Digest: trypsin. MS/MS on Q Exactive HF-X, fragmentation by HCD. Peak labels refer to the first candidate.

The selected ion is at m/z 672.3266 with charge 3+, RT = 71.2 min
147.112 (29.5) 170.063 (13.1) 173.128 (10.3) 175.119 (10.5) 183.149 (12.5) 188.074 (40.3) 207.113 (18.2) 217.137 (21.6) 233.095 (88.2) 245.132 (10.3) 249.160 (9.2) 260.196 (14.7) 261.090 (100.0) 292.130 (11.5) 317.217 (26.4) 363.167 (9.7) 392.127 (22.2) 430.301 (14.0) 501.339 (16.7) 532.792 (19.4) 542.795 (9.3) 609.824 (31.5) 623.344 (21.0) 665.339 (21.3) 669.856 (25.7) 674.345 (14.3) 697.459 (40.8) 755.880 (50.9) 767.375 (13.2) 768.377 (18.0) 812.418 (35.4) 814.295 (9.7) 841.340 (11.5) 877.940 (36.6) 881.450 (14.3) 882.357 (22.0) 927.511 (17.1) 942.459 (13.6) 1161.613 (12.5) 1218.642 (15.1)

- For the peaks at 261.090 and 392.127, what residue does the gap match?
  A gap of 131.037 fits methionine (M), residue mass 131.040.

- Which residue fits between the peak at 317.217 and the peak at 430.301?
  A residue mass of 113.084, that of leucine or isoleucine (L/I), matches the observed gap of 113.084.

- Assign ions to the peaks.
  147.112  y(1)+ +K
260.196  y(2)+ +I
317.217  y(3)+ +G
430.301  y(4)+ +L
501.339  y(5)+ +A
697.459  y(7)+ +PV
927.511  y(9)+ +DD
532.792  y(10)++ +H
1161.613  y(11)+ +P
1218.642  y(12)+ +G
609.824  y(12)++
674.345  y(13)++ +E
755.880  y(14)++ +Y
812.418  y(15)++ +L
877.940  y(16)++ +M
942.459  y(17)++ +E
261.090  b(2)+ +ME
392.127  b(3)+ +M
665.339  y(13)-H2O++
233.095  a(2)+
217.137  int(ML-CO)
245.132  int(ML)

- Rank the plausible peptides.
  MEMLYEGPHDDPVALGIK
Match confidence: 99%

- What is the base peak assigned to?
  m/z 261.090: b(2)+, the first 2 residues (ME), charge 1+.

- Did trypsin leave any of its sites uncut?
  There are none.